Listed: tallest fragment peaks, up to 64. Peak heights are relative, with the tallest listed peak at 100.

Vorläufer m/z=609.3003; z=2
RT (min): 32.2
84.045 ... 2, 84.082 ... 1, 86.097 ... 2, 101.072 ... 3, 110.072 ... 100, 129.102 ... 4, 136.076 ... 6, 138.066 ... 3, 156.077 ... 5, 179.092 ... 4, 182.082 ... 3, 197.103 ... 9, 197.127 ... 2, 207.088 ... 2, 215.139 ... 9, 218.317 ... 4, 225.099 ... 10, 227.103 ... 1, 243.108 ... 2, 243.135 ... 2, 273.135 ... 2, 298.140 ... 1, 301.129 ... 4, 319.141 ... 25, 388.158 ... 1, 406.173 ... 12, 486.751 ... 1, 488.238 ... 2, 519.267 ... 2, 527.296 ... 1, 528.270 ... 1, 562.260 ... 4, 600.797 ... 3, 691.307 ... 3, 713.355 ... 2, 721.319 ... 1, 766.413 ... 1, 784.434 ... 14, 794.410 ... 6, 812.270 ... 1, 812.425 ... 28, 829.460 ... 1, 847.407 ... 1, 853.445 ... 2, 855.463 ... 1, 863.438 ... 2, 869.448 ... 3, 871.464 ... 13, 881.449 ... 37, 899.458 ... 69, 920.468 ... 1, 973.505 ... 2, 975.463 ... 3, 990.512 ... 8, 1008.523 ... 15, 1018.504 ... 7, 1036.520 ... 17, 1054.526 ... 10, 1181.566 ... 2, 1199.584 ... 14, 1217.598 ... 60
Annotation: 84.045 imm E-18; 86.097 imm L/I; 101.072 imm Q; 110.072 imm H; 136.076 imm Y; 182.082 y1; 197.103 internal-SH-28; 207.088 internal-SH-18; 215.139 a2; 225.099 internal-SH; 243.135 b2; 301.129 y2-18; 319.141 y2; 388.158 y3-18; 406.173 y3; 488.238 y8^2+; 527.296 b4; 562.260 y5; 691.307 y6; 713.355 b6; 784.434 a7; 794.410 b7-18; 812.425 b7; 847.407 y7; 871.464 a8; 881.449 b8-18; 899.458 b8; 975.463 y8; 1008.523 a9; 1018.504 b9-18; 1036.520 b9; 1217.598 precursor
Assignment: ELQREGVSHY (prob. 99%)
Modifications: none | Formula: C52H80N16O18 | Calculated mass: 1216.5836 Da | Precursor error: +2.0 ppm | Bond coverage: 8 of 9 | From protein: GPI-anchor transamidase component PIGT (PIGT, Q969N2) | Position in protein: 57-66 | Organism: Homo sapiens | Stretches of unproven order: E1-L2

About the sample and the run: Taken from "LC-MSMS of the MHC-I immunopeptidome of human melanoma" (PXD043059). Species: Homo sapiens. Protease treatment was omitted before the peptides were measured. MS/MS acquired on orbitrap.